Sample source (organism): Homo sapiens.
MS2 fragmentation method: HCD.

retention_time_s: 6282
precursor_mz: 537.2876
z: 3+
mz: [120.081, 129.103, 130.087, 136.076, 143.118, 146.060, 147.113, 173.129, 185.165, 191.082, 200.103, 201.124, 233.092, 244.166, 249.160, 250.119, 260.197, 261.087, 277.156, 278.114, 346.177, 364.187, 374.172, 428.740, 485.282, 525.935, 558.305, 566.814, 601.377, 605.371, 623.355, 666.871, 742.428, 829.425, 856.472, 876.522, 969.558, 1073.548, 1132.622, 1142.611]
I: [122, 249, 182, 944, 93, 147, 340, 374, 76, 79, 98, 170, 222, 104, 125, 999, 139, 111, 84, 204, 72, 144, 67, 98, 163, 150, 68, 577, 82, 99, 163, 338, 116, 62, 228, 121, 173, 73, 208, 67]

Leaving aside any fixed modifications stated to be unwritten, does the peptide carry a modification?
No, none.

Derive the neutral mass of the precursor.
Using (m/z − 1.00728) × 3, the mass is 1608.841 Da.

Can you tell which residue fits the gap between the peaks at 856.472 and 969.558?
Spacing 113.086 -> leucine or isoleucine (L/I), residue mass 113.084.

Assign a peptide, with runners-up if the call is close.
NYSIYLNHTMLLK
Confidence: confident, 99%

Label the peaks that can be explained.
250.119	a2
136.076	immonium Y
566.814	y9^2+
173.129	internal SI-CO
147.113	y1
666.871	y11^2+
129.103	y1-H2O
856.472	y7
1132.622	y9
278.114	b2
130.087	y1-NH3
969.558	y8
201.124	internal SI
485.282	y8^2+
623.355	y10^2+
364.187	internal YSI
260.197	y2
249.160	internal IY-CO
742.428	y6
261.087	b2-NH3
605.371	y5
428.740	y7^2+
277.156	internal IY
346.177	internal YSI-H2O
558.305	y9-NH3^2+

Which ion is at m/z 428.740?
The ion y7^2+ accounts for m/z 428.740: the last 7 residues (NHTMLLK), charge 2+.

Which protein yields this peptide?
eIF-2-alpha kinase GCN2 (EIF2AK4, Q9P2K8), residues 1195 to 1207.

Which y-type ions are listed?
y1, y2, y5, y6, y7, y8, y9, y10 and y11.